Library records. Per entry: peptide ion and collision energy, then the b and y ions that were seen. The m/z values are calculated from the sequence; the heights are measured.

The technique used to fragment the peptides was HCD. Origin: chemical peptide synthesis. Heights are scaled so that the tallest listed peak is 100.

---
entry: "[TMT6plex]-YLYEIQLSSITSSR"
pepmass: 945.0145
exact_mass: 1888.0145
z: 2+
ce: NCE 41
mzs: [175.119, 262.151, 349.183, 393.234, 450.231, 506.318, 563.315, 650.347, 669.381, 737.379, 798.424, 850.463, 911.508, 978.521, 1039.566, 1091.605, 1152.650, 1220.648, 1239.682, 1383.711, 1496.796]
intensities: [34, 10, 11, 100, 10, 51, 7, 8, 31, 10, 72, 9, 23, 10, 19, 15, 4, 7, 2, 6, 5]
label: ["y1", "y2", "y3", "b1", "y4", "b2", "y5", "y6", "b3", "y7", "b4", "y8", "b5", "y9", "b6", "y10", "b7", "y11", "b8", "y12", "y13"]

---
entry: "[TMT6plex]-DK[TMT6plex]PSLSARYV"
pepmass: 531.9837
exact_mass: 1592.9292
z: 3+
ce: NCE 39
mzs: [118.086, 281.150, 345.197, 351.731, 400.258, 437.251, 443.774, 446.748, 500.316, 508.288, 543.832, 579.350, 595.320, 625.377, 702.455, 708.404, 795.436, 892.489]
intensities: [10, 26, 100, 55, 5, 4, 45, 1, 46, 5, 58, 28, 13, 48, 2, 5, 7, 27]
label: ["y1", "y2", "b1", "b2++", "b3++", "y3", "b4++", "y8++", "b5++", "y4", "b6++", "b7++", "y5", "y9++", "b2", "y6", "y7", "y8"]

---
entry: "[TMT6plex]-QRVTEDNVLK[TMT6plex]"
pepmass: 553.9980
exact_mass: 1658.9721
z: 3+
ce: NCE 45
mzs: [257.669, 307.203, 357.727, 358.229, 376.276, 409.253, 422.248, 479.761, 489.360, 514.330, 536.783, 586.317, 588.428, 613.398, 642.859, 651.883, 702.471, 714.446, 817.498, 843.489, 946.541, 958.516, 1047.588, 1072.558, 1146.657, 1171.627, 1284.711]
intensities: [20, 2, 3, 21, 86, 1, 14, 100, 81, 4, 46, 6, 12, 1, 2, 2, 15, 2, 6, 7, 2, 35, 4, 29, 3, 4, 2]
label: ["b2++", "b3++", "b4++", "b1", "y1", "y5++", "b5++", "b6++", "y2", "b2", "b7++", "b8++", "y3", "b3", "b9++", "y9++", "y4", "b4", "y5", "b5", "y6", "b6", "y7", "b7", "y8", "b8", "b9"]

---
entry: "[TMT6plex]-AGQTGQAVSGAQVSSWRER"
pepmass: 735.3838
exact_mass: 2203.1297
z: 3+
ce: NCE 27
mzs: [175.119, 301.207, 304.162, 323.675, 358.229, 367.191, 410.707, 486.287, 524.270, 559.789, 587.335, 588.299, 631.815, 644.357, 681.350, 716.868, 809.408, 820.406, 843.452, 859.932, 942.521, 950.995, 952.472, 1015.516]
intensities: [100, 38, 16, 6, 9, 9, 12, 22, 6, 9, 16, 19, 22, 9, 6, 9, 16, 12, 31, 16, 16, 6, 25, 66]
label: ["y1", "b1", "y2", "y4++", "b2", "y5++", "y6++", "b3", "y8++", "y9++", "b4", "y10++", "y11++", "b5", "y12++", "y13++", "y15++", "y6", "b7", "y16++", "b8", "b17++", "y18++", "b18++"]

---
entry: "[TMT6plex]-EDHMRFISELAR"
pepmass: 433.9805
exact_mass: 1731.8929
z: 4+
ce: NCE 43
mzs: [175.119, 246.156, 300.152, 306.153, 349.174, 359.213, 359.240, 371.673, 449.724, 474.240, 488.283, 496.288, 523.258, 561.808, 575.315, 579.800, 611.299, 623.316, 688.399, 742.339, 835.467]
intensities: [98, 72, 31, 24, 2, 9, 42, 5, 64, 100, 25, 3, 11, 9, 30, 5, 30, 3, 3, 8, 5]
label: ["y1", "y2", "b5+++", "b3++", "b6+++", "b1", "y3", "b4++", "b5++", "b2", "y4", "y8++", "b6++", "y9++", "y5", "b7++", "b3", "b8++", "y6", "b4", "y7"]

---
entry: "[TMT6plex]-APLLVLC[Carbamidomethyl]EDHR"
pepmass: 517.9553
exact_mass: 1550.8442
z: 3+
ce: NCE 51
mzs: [175.119, 301.207, 312.178, 398.260, 427.205, 511.344, 556.247, 624.428, 716.278, 723.497, 829.362]
intensities: [43, 100, 61, 38, 2, 78, 2, 24, 4, 2, 2]
label: ["y1", "b1", "y2", "b2", "y3", "b3", "y4", "b4", "y5", "b5", "y6"]

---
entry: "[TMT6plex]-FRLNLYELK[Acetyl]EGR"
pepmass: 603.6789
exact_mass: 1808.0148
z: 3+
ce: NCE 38
mzs: [175.119, 232.140, 266.148, 267.173, 361.183, 377.239, 380.737, 437.279, 518.811, 531.289, 583.332, 639.874, 644.373, 724.927, 773.415, 789.448, 817.959, 873.551, 936.479, 1049.563, 1163.605, 1165.657, 1278.741]
intensities: [41, 100, 4, 22, 22, 7, 22, 11, 22, 41, 93, 42, 68, 64, 73, 46, 24, 6, 46, 12, 9, 18, 12]
label: ["y1", "y2", "y4++", "b2++", "y3", "b1", "b4++", "b5++", "b6++", "y4", "b7++", "b8++", "y5", "b9++", "y6", "b10++", "b11++", "b5", "y7", "y8", "y9", "b7", "b8"]

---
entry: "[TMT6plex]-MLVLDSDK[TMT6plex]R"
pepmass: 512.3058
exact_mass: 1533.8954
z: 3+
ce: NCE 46
mzs: [175.119, 266.692, 324.206, 361.211, 367.722, 474.295, 481.777, 531.311, 532.377, 573.363, 587.853, 686.447, 734.436, 801.474, 849.463, 962.547, 1003.533, 1061.615]
intensities: [33, 100, 2, 60, 13, 66, 1, 1, 13, 31, 2, 5, 4, 8, 2, 3, 3, 2]
label: ["y1", "y2++", "y3++", "b1", "y4++", "b2", "y6++", "y7++", "y2", "b3", "y8++", "b4", "y4", "b5", "y5", "y6", "b7", "y7"]

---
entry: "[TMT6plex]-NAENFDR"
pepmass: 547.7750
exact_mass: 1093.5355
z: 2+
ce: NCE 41
mzs: [175.119, 290.146, 344.213, 415.250, 437.214, 544.293, 551.257, 658.336, 680.300, 751.337, 805.404, 920.431]
intensities: [100, 2, 28, 26, 3, 44, 15, 44, 3, 9, 9, 20]
label: ["y1", "y2", "b1", "b2", "y3", "b3", "y4", "b4", "y5", "y6", "b5", "b6"]

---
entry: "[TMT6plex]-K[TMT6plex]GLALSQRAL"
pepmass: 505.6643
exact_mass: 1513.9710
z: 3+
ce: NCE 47
mzs: [132.102, 203.139, 294.218, 322.728, 359.240, 379.270, 414.789, 471.331, 487.299, 514.847, 574.331, 578.876, 644.450, 687.415, 757.534, 828.571, 871.536, 928.557]
intensities: [20, 7, 7, 29, 10, 67, 100, 45, 12, 28, 27, 12, 7, 11, 10, 9, 7, 18]
label: ["y1", "y2", "b1++", "b2++", "y3", "b3++", "b4++", "b5++", "y4", "b6++", "y5", "b7++", "b2", "y6", "b3", "b4", "y8", "y9"]